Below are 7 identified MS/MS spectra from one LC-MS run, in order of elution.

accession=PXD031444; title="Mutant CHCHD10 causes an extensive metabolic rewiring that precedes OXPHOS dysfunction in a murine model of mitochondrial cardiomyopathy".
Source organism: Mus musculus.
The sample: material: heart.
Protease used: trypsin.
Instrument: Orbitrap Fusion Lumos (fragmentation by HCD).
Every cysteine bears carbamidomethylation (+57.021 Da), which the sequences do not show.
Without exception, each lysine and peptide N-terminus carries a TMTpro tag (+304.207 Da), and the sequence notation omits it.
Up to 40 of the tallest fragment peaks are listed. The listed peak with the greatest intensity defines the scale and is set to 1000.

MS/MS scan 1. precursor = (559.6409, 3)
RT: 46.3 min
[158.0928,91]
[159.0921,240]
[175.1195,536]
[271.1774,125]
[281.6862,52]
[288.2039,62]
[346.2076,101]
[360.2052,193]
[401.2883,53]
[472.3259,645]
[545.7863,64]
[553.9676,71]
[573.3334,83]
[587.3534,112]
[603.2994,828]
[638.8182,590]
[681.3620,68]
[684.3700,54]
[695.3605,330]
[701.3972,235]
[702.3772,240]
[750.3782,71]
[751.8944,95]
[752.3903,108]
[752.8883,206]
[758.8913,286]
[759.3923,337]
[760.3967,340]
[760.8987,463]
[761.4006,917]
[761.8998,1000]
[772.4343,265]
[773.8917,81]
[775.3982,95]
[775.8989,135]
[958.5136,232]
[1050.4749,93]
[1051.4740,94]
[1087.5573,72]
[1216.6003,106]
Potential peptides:
  REEWANDALLR - very strong, 99%
Monoisotopic mass: 1675.8967 Da
Protein: Ecto-ADP-ribosyltransferase 3 (Art3, Q8R2G4)
Observed mass: 1675.901 Da
Labelled peaks:
175.1195,y1 +R
288.2039,y2 +L
401.2883,y3 +L
472.3259,y4 +A
587.3534,y5 +D
701.3972,y6 +N
772.4343,y7 +A
958.5136,y8 +W
1087.5573,y9 +E
1216.6003,y10 +E
360.2052,b3^2 +REE
545.7863,b6^2 +WAN
603.2994,b7^2 +D
638.8182,b8^2 +A
695.3605,b9^2 +L
158.0928,y1-NH3
271.1774,y2-NH3
684.3700,y6-NH3
573.3334,b2-NH3
702.3772,b3-NH3
553.9676,parent-NH3^3
159.0921,W immonium

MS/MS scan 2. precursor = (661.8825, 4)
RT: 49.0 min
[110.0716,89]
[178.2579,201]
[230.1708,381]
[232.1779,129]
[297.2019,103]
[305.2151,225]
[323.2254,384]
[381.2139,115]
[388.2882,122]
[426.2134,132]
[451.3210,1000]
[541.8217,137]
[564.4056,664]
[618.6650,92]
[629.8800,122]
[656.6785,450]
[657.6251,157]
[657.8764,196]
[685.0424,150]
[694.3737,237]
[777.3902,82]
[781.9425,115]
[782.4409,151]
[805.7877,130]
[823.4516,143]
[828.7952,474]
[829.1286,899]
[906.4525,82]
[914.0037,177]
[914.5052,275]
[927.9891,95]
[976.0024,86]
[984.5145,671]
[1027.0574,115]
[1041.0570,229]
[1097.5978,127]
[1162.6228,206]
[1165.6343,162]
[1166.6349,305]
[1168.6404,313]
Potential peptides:
  SKEEIRDEEENIIK - strong, 90%
Monoisotopic mass: 2643.4901 Da
Protein: DnaJ homolog subfamily C member 25 (Dnajc25, A2ALW5)
Observed mass: 2643.501 Da
Labelled peaks:
451.3210,y1 +K
564.4056,y2 +I
781.9425,y10^2
541.8217,b4^2
618.6650,b10^3
984.5145,b11^2 +N
656.6785,b11^3
1041.0570,b12^2 +I
694.3737,b12^3
1097.5978,b13^2 +I
976.0024,b11-NH3^2
657.6251,parent-NH3^4
305.2151,tag ion
657.8764,parent-NH3^4 isotope
782.4409,y10^2 isotope

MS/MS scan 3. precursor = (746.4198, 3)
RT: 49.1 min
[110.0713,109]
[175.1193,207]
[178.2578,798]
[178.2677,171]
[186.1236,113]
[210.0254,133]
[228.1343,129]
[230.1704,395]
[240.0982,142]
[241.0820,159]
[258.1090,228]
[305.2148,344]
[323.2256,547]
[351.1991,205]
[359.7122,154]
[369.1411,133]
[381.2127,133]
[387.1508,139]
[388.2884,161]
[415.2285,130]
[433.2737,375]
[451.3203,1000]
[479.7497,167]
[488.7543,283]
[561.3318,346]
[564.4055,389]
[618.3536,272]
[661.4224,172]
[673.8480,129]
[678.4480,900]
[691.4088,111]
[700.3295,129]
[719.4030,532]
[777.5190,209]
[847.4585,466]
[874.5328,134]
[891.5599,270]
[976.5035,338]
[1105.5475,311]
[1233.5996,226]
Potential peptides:
  QQGTQEEQLNVNLK - very strong, 99%
Monoisotopic mass: 2236.2309 Da
Protein: Basal cell adhesion molecule (Bcam, Q9R069)
Observed mass: 2236.238 Da
Labelled peaks:
451.3203,y1 +K
564.4055,y2 +L
678.4480,y3 +N
777.5190,y4 +V
891.5599,y5 +N
433.2737,b1 +Q
561.3318,b2 +Q
618.3536,b3 +G
719.4030,b4 +T
847.4585,b5 +Q
976.5035,b6 +E
1105.5475,b7 +E
1233.5996,b8 +Q
661.4224,y3-NH3
874.5328,y5-NH3
691.4088,a4
228.1343,internal LN
240.0982,internal QE-H2O
258.1090,internal QE
369.1411,internal QEE-H2O
387.1508,internal QEE
305.2148,tag ion

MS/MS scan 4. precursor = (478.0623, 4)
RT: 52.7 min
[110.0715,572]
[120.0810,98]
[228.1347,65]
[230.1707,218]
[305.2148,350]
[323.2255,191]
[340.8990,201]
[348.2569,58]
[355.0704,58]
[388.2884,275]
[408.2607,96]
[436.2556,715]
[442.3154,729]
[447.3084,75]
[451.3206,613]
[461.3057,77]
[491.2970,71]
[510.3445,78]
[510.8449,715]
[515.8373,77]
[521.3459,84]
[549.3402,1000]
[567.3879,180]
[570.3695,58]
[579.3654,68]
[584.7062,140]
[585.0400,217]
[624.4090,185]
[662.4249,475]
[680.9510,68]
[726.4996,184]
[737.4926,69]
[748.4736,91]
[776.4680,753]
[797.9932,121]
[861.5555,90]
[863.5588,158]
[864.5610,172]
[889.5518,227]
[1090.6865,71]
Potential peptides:
  MLLNLHKK - very strong, 99%
Monoisotopic mass: 1908.2164 Da
Protein: 26S proteasome non-ATPase regulatory subunit 14 (Psmd14, O35593)
Observed mass: 1908.220 Da
Labelled peaks:
451.3206,y1 +K
442.3154,y2^2 +K
510.8449,y3^2 +H
340.8990,y3^3
567.3879,y4^2 +L
624.4090,y5^2 +N
680.9510,y6^2 +L
737.4926,y7^2 +L
436.2556,b1 +M
549.3402,b2 +L
662.4249,b3 +L
776.4680,b4 +N
889.5518,b5 +L
408.2607,a1
521.3459,a2
748.4736,a4
861.5555,a5
228.1347,internal LN
570.3695,internal HK
110.0715,H immonium
305.2148,tag ion

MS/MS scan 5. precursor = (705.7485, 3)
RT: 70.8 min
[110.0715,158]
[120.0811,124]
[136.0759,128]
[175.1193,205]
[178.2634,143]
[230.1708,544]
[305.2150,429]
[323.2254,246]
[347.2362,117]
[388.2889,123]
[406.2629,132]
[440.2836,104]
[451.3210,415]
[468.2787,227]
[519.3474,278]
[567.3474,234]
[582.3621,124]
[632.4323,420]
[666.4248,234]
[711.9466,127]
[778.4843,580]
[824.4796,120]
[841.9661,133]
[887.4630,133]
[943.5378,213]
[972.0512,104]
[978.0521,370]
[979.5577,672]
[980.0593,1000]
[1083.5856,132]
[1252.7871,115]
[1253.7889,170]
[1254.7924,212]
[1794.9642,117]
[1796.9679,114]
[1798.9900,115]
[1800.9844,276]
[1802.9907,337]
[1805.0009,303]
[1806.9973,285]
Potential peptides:
  YVVLPRPVCFEK - very strong, 99%
Monoisotopic mass: 2114.2207 Da
Protein: Laminin subunit beta-1 (Lamb1, P02469)
Observed mass: 2114.224 Da
Labelled peaks:
451.3210,y1 +K
887.4630,y4 +CFE
1083.5856,y6 +PV
824.4796,y11^2
468.2787,b1 +Y
567.3474,b2 +V
440.2836,a1
120.0811,F immonium
136.0759,Y immonium
305.2150,tag ion

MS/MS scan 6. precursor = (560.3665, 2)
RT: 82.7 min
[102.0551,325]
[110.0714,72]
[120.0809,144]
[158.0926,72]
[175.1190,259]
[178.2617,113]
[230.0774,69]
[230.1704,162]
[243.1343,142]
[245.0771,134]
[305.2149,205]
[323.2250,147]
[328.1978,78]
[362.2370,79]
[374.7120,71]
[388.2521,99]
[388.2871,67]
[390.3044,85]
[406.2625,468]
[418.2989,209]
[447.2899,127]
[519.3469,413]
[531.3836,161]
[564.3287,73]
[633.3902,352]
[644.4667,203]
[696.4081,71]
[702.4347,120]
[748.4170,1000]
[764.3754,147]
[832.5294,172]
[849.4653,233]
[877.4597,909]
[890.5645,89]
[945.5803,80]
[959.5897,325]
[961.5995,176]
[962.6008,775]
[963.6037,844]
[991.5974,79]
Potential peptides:
  ILLMGLR - strong, 90%
Monoisotopic mass: 1118.7170 Da
Observed mass: 1118.718 Da
Labelled peaks:
175.1190,y1 +R
702.4347,y6
418.2989,b1 +I
531.3836,b2 +L
644.4667,b3 +L
832.5294,b5 +MG
158.0926,y1-NH3
328.1978,y3-NH3
390.3044,a1
305.2149,tag ion

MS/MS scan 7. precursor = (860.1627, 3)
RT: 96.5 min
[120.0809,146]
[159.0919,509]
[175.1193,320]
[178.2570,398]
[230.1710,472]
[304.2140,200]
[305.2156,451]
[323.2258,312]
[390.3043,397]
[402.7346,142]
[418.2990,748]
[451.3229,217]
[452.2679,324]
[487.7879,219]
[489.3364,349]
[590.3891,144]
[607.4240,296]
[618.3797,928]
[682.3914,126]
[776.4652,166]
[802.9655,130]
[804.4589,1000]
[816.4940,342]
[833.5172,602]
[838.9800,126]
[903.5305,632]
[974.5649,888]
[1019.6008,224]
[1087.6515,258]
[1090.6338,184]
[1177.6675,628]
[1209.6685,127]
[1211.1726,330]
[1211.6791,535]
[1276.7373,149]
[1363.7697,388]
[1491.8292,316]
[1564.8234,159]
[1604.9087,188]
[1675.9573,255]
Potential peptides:
  LAEWVAIQSVSAWPEKR - very strong, 99%
Monoisotopic mass: 2577.4564 Da
Protein: Cytosolic non-specific dipeptidase (Cndp2, Q9D1A2)
Observed mass: 2577.466 Da
Labelled peaks:
175.1193,y1 +R
607.4240,y2 +K
304.2140,y2^2
833.5172,y4 +PE
1019.6008,y5 +W
1090.6338,y6 +A
1177.6675,y7 +S
1276.7373,y8 +V
1363.7697,y9 +S
682.3914,y9^2
1491.8292,y10 +Q
1604.9087,y11 +I
802.9655,y11^2
1675.9573,y12 +A
418.2990,b1 +L
489.3364,b2 +A
618.3797,b3 +E
804.4589,b4 +W
903.5305,b5 +V
974.5649,b6 +A
1087.6515,b7 +I
816.4940,y4-NH3
390.3043,a1
590.3891,a3
776.4652,a4
159.0919,W immonium
305.2156,tag ion